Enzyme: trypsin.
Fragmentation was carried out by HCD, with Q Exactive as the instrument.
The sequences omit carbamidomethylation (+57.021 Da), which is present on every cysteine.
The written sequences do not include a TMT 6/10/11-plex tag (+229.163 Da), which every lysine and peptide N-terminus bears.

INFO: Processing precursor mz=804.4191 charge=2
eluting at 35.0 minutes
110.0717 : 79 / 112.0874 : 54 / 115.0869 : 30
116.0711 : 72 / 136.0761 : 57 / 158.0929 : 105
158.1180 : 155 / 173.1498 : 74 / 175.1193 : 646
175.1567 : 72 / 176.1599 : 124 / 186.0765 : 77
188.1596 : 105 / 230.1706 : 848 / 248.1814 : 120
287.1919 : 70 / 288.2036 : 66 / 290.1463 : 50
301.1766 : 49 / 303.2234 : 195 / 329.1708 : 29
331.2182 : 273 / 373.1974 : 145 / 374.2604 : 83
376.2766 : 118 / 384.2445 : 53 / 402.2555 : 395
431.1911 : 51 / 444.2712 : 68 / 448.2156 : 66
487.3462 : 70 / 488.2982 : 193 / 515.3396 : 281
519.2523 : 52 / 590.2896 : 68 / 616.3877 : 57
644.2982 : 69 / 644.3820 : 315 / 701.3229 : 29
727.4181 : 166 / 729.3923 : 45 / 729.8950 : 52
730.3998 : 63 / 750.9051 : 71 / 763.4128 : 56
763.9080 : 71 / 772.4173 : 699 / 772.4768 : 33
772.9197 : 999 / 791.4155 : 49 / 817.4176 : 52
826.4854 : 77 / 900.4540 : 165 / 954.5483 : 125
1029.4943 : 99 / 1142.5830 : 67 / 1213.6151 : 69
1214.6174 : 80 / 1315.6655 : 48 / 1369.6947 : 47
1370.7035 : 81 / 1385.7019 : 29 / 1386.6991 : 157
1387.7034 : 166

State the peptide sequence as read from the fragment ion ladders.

Taking the precursor at m/z 804.4191 with its charge of 2+, we get a neutral mass of 1606.824 Da.

Here is the y series, read from the C-terminus and starting from water plus a proton (19.018):
y1 175.1193: +156.1015 = R
y2 290.1463: +115.0270 = D
y4 448.2156: +158.0693 = perhaps A + S, or G + T (order unknown)
y5 519.2523: +71.0367 = A
y6 590.2896: +71.0373 = A
y8 817.4176: +227.1280 = perhaps A + R, or L/I + N, or Q + V (order unknown)
From the final y ion to the full peptide (MH+): 790.41 = a gap (residues unknown)

Beginning at a proton (1.007), read the b ions from the N-terminus:
b1 331.2182: +330.2109 = T with the terminal +229.16
b2 402.2555: +71.0373 = A
b3 515.3396: +113.0841 = L/I
b4 644.3820: +129.0424 = E
b5 791.4155: +147.0335 = M(+15.99)

These steps get as far as TALEM(+15.99)[gap 227.1280]AA[gap 158.0693]DR, leaving the gaps open. Any L could be I.

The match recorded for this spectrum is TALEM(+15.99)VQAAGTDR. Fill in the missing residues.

VQ weighs 227.127, for the gap of 227.1280.
GT weighs 158.069, for the gap of 158.0693.
The peptide's calculated mass is 1606.819 Da.

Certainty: high
Identified fragments:
112.0874  immonium R-NH3
158.0929  y1-NH3
175.1193  y1
230.1706  tag ion
290.1463  y2
303.2234  a1
331.2182  b1
374.2604  a2
384.2445  b2-H2O
402.2555  b2
431.1911  y4-NH3
448.2156  y4
487.3462  a3
515.3396  b3
519.2523  y5
590.2896  y6
616.3877  a4
644.3820  b4
701.3229  y7-NH3
727.4181  b5-CH4SO
772.4173  parent-CH4SO^2
772.9197  parent-CH4SO^2 iso1
791.4155  b5
817.4176  y8
826.4854  b6-CH4SO
900.4540  y9-CH4SO
954.5483  b7-CH4SO
1029.4943  y10-CH4SO
1142.5830  y11-CH4SO
1213.6151  y12-CH4SO
1214.6174  y12-CH4SO iso1